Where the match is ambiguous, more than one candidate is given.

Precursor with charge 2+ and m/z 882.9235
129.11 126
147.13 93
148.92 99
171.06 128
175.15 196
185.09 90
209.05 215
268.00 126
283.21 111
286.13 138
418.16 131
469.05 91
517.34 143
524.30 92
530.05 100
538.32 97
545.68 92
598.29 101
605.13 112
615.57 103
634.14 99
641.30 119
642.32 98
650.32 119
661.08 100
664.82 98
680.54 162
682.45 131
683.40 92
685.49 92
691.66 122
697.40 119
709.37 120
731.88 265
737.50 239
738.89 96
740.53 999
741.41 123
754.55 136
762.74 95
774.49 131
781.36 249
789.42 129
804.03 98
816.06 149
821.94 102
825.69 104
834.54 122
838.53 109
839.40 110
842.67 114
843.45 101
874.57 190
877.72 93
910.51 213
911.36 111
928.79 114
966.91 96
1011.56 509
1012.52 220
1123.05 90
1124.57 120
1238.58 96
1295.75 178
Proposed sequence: VAN(+0.98)PSGNLTETYVQDR
Posterior probability: 99%
PTMs: deamidation on N3
Calculated mass: 1763.8326 Da
Precursor mass error: -0.1 ppm
Intensity explained: 45%
Bonds covered: 12 of 15
Source protein: Filamin-A (FLNA, P21333)
Annotated peaks:
740.53 y13^2
1011.56 y8
781.36 y6
737.50 b8-NH3
1012.52 y8 M+1
910.51 y7
175.15 y1
1295.75 y11
680.54 y5
517.34 y4
286.13 b3
754.55 b8
418.16 y3
171.06 b2
1124.57 y9
641.30 b7
911.36 y7 M+1
838.53 b9-NH3
1238.58 y10

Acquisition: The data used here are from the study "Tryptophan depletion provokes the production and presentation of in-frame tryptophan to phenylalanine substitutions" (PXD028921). organism=Homo sapiens. The study asks how human cancer cells keep translating proteins across tryptophan codons when interferon-gamma induces tryptophan depletion. These runs are anti-V5 immunoprecipitations of a V5-ATF4(1-63)-tGFP +1 frameshift reporter from mock-treated or interferon-gamma-treated melanoma cells. They were searched for frameshift, bypass and codon-reassignment peptides at tryptophan 93. Sample conditions: material: cells; treatment: mock; extract: anti-V5 immunoprecipitation, in-gel tryptic digest; method: nanoLC-MS/MS, Orbitrap Fusion. Cleaved with trypsin. Precursor fragmentation: HCD. Low-resolution MS/MS; allow 0.5 m/z on fragment masses.